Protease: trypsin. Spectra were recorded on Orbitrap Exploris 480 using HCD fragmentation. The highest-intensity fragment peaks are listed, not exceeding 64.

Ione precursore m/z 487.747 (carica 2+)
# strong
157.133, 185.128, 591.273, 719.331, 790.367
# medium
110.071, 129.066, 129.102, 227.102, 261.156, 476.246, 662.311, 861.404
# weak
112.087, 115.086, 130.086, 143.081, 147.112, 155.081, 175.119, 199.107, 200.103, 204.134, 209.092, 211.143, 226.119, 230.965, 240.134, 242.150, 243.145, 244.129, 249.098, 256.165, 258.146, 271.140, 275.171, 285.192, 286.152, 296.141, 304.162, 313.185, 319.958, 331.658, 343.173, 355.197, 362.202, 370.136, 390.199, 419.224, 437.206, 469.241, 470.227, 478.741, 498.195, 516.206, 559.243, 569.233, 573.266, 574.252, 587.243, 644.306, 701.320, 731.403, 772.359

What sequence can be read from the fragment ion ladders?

A precursor at m/z 487.747 with charge 2+ means a neutral mass of 973.479 Da.

Series: y; read from: C-terminus; start: water plus a proton (19.018):
y1 147.112: +128.094 = K
y2 204.134: +57.022 = G
y3 275.171: +71.037 = A
y4 362.202: +87.031 = S
y5 419.224: +57.022 = G
y6 476.246: +57.022 = G
y7 591.273: +115.027 = possibly D
y8 662.311: +71.038 = A
y9 719.331: +57.020 = G
y10 790.367: +71.036 = A
y11 861.404: +71.037 = A
Delta mass, final y ion to intact peptide (MH+): 113.08 = L/I

b ladder, starting at 1.007 for a proton, read from the N-terminus:
b2 185.128: +184.121 = perhaps A + L/I (order unknown)
b3 256.165: +71.037 = A
b4 313.185: +57.020 = G

Sequence with mass gaps: LAAGA[115.027 Da]GGSAGK. Read L as L or I.

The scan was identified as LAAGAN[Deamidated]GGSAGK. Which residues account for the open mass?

115.027 = N[Deamidated] (calculated 115.027)
Peptide mass: 973.483 Da (calculated).

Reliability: confident
Ions assigned: {"int. AA-CO": 115.09, "int. AG": 129.07, "y1-H2O": 129.10, "y1-NH3": 130.09, "int. AA": 143.08, "y1": 147.11, "a2": 157.13, "b2": 185.13, "int. AAG": 200.10, "y2": 204.13, "b3": 256.17, "y3-NH3": 258.15, "int. AAGA": 271.14, "y3": 275.17, "a4": 285.19, "y7++": 296.14, "b4": 313.19, "y8++": 331.66, "y4": 362.20, "y5": 419.22, "y6": 476.25, "precursor-H2O++": 478.74, "y7-H2O": 573.27, "y7": 591.27, "y8": 662.31, "y9-H2O": 701.32, "y9": 719.33, "y10-H2O": 772.36, "y10": 790.37, "y11": 861.40}